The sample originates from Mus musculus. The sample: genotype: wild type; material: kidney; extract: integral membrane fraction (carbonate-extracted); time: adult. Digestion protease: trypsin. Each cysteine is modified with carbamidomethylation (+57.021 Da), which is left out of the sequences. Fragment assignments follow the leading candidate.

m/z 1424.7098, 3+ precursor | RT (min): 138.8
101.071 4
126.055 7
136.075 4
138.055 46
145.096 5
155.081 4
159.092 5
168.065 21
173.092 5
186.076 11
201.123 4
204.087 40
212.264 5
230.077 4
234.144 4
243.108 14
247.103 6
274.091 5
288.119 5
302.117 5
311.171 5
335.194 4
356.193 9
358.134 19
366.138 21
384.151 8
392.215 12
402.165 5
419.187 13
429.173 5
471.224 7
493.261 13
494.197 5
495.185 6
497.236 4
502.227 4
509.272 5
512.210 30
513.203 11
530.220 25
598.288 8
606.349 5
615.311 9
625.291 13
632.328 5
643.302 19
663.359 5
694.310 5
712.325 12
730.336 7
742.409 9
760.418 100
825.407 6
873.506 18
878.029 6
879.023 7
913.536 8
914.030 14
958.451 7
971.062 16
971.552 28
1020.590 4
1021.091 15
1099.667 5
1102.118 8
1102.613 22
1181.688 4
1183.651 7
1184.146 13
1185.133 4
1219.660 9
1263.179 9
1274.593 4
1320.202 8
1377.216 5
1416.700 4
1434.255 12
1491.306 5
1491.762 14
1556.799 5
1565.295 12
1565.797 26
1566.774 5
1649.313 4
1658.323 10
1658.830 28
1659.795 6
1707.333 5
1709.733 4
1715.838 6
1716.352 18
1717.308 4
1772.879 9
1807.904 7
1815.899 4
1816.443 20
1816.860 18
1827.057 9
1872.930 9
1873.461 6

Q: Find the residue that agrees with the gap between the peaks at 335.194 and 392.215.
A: Here the gap is 57.021, a match for glycine (G) with its residue mass of 57.021.

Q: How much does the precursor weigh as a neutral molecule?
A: Result 4271.108 Da; calc: (m/z − 1.00728) × 3.

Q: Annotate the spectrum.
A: y2 (234.144), y3 (335.194), y4 (392.215), y5 (493.261), y6 (606.349), y7 (663.359), y8 (760.418), y9 (873.506), y11 (1099.667), y17++ (878.029), y18++ (913.536), y19++ (971.062), y20++ (1020.590), y21++ (1102.118), y22++ (1183.651), b2 (173.092), b3 (288.119), b5 (402.165), b6 (530.220), b7 (643.302), b8 (730.336), b10 (958.451), y3-H2O++ (159.092), y8-H2O (742.409), y30-NH3++ (1649.313), b2-H2O (155.081), b5-H2O (384.151), b6-H2O (512.210), b6-NH3 (513.203), b7-H2O (625.291), b8-H2O (712.325), b9-H2O (825.407), a2 (145.096), a6 (502.227), a7 (615.311), DGG internal (230.077), GGQ internal (243.108), GGQI internal (356.193), DGGQ internal (358.134), AYYV internal (497.236), Imm-Q (101.071), Imm-Y (136.075), y18++ 13C (914.030), y22++ 13C (1184.146)

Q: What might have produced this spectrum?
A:
- TADGGQISLDWFDNNNSAYYVDASTRPTILLLPGLTGTSK | almost certain, 99%

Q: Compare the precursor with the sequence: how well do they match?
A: A theoretical m/z of 1424.7080 puts the error at +1.2 ppm.